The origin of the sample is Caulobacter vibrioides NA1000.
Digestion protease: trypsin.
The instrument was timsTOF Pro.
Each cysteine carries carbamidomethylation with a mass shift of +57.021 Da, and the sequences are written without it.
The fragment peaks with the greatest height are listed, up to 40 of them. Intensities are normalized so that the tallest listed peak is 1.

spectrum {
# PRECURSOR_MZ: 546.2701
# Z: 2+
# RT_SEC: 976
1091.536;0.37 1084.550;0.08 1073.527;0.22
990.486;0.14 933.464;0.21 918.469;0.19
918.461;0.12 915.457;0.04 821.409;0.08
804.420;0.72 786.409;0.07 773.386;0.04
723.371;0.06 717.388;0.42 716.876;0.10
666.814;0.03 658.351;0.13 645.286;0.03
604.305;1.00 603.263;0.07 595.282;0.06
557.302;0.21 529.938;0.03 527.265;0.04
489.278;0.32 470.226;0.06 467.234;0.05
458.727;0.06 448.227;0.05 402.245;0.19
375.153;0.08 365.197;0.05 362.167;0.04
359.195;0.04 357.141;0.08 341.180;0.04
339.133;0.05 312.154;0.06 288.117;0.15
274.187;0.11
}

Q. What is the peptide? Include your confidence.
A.
1. TGESLDSGVAR	99%

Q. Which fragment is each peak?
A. y4 402.245; y5 489.278; y6 604.305; y7 717.388; y7^2 359.195; y8 804.420; y9 933.464; y9^2 467.234; y10 990.486; b3 288.117; b4 375.153; b6 603.263; y8-H2O 786.409; y9-H2O 915.457; y9-NH3^2 458.727; b4-H2O 357.141; b5-H2O 470.226; prec 1091.536

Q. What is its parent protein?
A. Succinate dehydrogenase flavoprotein subunit (CCNA_03642, A0A0H3CCQ9), residues 477 to 487.